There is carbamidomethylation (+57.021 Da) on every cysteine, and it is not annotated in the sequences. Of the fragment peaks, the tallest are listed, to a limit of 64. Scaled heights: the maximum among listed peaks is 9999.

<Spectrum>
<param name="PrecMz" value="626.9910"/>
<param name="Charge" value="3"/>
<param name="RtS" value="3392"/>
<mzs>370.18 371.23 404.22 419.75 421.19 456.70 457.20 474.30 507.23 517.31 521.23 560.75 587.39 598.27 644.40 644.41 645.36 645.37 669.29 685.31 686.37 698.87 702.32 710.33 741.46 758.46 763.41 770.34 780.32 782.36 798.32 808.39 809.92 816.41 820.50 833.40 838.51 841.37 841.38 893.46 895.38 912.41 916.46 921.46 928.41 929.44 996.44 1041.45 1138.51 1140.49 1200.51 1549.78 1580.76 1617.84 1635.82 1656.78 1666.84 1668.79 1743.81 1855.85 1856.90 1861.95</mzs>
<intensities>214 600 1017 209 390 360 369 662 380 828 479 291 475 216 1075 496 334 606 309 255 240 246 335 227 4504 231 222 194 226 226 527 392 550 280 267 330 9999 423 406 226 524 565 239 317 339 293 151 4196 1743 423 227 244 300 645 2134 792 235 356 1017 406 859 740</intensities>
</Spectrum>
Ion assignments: 474.30 is y4; 587.39 is y5; 644.40 is y6; 741.46 is y7; 371.23 is y7^2; 838.51 is y8; 1635.82 is y15; 710.33 is b6; 841.37 is b7; 421.19 is b7^2; 912.41 is b8; 456.70 is b8^2; 1041.45 is b9; 521.23 is b9^2; 1138.51 is b10; 820.50 is y8-H2O; 1617.84 is y15-H2O; 895.38 is b8-NH3; 560.75 is b10-H2O^2; 669.29 is internal-PMHTMA; 457.20 is b8^2+i
Proposed sequence: DKPMHTMAEPPGIVSLR
Reliability: confident, 99%
Could also be: nothing close
Formula: C81H135N23O24S2; Precursor error: +1.1 ppm; Share of listed intensity explained: 65%; Stretches of unproven order: D1-K2, P3-T6, V14-R17
Probable second peptide in the scan: SKAEAESLYQSKYEELQITAGR [z=4] - 404.22 is y4; 517.31 is y5; 645.37 is y6; 758.46 is y7; 816.41 is b8; 1743.81 is b15; 1856.90 is b16

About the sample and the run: Enzyme: trypsin. Acquired on timsTOF HT.